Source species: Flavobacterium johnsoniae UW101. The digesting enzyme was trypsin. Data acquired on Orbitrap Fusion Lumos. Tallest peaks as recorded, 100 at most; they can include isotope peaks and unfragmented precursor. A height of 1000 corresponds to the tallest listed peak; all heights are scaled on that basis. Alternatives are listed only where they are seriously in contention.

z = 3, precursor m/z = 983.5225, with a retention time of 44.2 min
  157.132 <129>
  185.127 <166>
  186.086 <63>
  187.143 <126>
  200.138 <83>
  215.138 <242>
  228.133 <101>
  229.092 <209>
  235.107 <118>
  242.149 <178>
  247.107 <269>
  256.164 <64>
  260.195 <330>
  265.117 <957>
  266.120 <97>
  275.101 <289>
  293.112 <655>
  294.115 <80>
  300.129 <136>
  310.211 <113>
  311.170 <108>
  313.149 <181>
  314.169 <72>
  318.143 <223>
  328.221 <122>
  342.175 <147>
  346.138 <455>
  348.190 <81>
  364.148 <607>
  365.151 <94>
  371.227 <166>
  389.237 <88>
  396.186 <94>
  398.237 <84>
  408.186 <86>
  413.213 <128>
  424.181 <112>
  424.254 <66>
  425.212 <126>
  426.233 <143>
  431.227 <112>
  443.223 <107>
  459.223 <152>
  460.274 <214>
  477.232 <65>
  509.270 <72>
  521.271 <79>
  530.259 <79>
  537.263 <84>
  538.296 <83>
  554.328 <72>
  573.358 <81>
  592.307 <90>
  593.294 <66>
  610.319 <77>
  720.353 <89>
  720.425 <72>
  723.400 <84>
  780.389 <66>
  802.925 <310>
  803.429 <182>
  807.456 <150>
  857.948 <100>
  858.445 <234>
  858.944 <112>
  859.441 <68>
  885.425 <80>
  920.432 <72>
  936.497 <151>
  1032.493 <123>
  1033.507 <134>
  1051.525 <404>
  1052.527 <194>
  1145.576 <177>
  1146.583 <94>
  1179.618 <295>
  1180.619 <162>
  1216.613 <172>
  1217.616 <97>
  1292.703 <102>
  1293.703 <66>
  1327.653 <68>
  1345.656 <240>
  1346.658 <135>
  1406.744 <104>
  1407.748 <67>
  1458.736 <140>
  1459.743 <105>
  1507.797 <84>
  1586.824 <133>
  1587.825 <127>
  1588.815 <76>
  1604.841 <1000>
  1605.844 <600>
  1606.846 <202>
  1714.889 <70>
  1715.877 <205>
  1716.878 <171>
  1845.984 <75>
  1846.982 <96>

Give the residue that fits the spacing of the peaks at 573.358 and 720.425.
gap=147.067; residue=phenylalanine (F); residue mass=147.068

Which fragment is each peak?
260.195,y2 +LK
389.237,y3 +E
460.274,y4 +A
573.358,y5 +L
720.425,y6 +F
807.456,y7 +S
936.497,y8 +E
1051.525,y9 +D
1179.618,y10 +K
1292.703,y11 +L
1406.744,y12 +N
1507.797,y13 +T
1604.841,y14 +P
802.925,y14++
1845.984,y16 +LQ
293.112,b2 +EY
364.148,b3 +A
477.232,b4 +L
371.227,y3-H2O
1033.507,y9-H2O
1586.824,y14-H2O
1714.889,y15-H2O
1715.877,y15-NH3
857.948,y15-H2O++
858.445,y15-NH3++
275.101,b2-H2O
346.138,b3-H2O
459.223,b4-H2O
530.259,b5-H2O
265.117,a2
157.132,int(AL-CO)
185.127,int(AL)
186.086,int(AN)
187.143,int(LT-CO)
200.138,int(NL-CO)
215.138,int(LT)
228.133,int(NL)
229.092,int(NN)
235.107,int(YA)
242.149,int(LQ)
256.164,int(ALA)
300.129,int(ANN)
310.211,int(LTL-H2O)
313.149,int(PTN)
314.169,int(LAE)
328.221,int(LTL)
342.175,int(NNL)
348.190,int(YAL)
413.213,int(LANN)
426.233,int(PTNL)
443.223,int(NNLT)
554.328,int(PTNLK)
266.120,a2 iso1
294.115,b2 iso1
365.151,b3 iso1
803.429,y14++ iso1
858.944,y15-NH3++ iso1
859.441,y15-NH3++ iso2
1052.527,y9 iso1
1180.619,y10 iso1
1293.703,y11 iso1
1407.748,y12 iso1
1587.825,y14-H2O iso1
1605.844,y14 iso1
1606.846,y14 iso2
1716.878,y15-NH3 iso1
1846.982,y16 iso1

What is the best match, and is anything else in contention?
EYALANNLTLLQPTNLKDESFLAELK
Reliability: 99%

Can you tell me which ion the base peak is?
The signal at m/z 1604.841 corresponds to y14, namely the last 14 residues (PTNLKDESFLAELK), charge 1+.

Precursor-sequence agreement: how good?
The error is -2.9 ppm, given a calculated m/z of 983.5254.